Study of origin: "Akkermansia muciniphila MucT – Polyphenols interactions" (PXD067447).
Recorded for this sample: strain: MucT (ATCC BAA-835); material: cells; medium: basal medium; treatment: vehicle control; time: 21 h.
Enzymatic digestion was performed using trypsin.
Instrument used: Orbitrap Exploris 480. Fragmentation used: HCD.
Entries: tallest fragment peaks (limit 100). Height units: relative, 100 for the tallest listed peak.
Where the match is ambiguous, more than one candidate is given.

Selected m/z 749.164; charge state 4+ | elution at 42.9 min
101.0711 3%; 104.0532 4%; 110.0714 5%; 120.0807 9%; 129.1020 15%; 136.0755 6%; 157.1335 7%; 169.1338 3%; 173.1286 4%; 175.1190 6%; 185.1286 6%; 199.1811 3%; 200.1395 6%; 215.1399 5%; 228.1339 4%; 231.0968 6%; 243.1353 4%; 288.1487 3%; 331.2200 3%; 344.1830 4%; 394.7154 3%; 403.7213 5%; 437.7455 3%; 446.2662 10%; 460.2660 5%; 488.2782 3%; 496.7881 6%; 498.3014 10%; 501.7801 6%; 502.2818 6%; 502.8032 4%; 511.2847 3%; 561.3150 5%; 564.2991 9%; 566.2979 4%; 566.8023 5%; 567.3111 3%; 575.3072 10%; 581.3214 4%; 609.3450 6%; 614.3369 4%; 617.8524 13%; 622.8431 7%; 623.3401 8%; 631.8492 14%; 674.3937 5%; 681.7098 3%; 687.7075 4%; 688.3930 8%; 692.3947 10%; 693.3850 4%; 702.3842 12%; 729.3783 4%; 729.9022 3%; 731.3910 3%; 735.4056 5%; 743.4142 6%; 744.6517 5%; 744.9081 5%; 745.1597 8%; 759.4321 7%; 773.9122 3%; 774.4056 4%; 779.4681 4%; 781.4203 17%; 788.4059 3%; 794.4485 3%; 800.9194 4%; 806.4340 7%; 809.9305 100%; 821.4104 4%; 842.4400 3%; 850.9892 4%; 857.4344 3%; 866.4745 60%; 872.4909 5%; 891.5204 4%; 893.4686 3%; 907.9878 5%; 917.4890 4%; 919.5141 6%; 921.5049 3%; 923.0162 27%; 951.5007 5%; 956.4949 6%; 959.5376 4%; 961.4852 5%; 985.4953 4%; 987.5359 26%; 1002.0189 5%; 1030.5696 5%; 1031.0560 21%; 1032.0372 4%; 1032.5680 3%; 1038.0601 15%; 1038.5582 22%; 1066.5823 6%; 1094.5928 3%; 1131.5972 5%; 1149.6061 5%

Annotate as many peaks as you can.
m/z 104.0532: imm(M)
m/z 136.0755: imm(Y)
m/z 175.1190: y1
m/z 200.1395: int(NI-CO)
m/z 215.1399: int(IT)
m/z 228.1339: int(NI)
m/z 231.0968: int(TE)
m/z 243.1353: int(EL)
m/z 288.1487: b2
m/z 331.2200: y2
m/z 344.1830: int(ITE)
m/z 394.7154: b6-H2O(2+)
m/z 403.7213: b6(2+)
m/z 460.2660: y3
m/z 501.7801: b8-H2O(2+)
m/z 502.2818: b8-H2O(2+) M+1
m/z 564.2991: b4
m/z 566.2979: b9-H2O(2+)
m/z 566.8023: b9-H2O(2+) M+1
m/z 575.3072: b9(2+)
m/z 622.8431: b10-H2O(2+)
m/z 623.3401: b10-NH3(2+)
m/z 631.8492: b10(2+)
m/z 681.7098: b18(3+)
m/z 688.3930: b11(2+)
m/z 692.3947: b5
m/z 693.3850: y11-H2O(2+)
m/z 702.3842: y11(2+)
m/z 744.6517: precursor-H2O(4+)
m/z 744.9081: precursor-NH3(4+)
m/z 745.1597: precursor-NH3(4+) M+1
m/z 781.4203: y13(2+)
m/z 800.9194: y14-H2O(2+)
m/z 806.4340: b6
m/z 809.9305: y14(2+)
m/z 866.4745: y15(2+)
m/z 891.5204: a7
m/z 919.5141: b7
m/z 923.0162: y16(2+)
m/z 951.5007: y7
m/z 987.5359: y17(2+)
m/z 1038.0601: y18(2+)
m/z 1038.5582: y18(2+) M+1
m/z 1094.5928: y19(2+)
m/z 1131.5972: b9-H2O
m/z 1149.6061: b9

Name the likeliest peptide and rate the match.
#1 MRIYKNITELIGGTPLLELTNYERR 99%

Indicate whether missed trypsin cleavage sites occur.
missed=3; after R2, K5 and R24.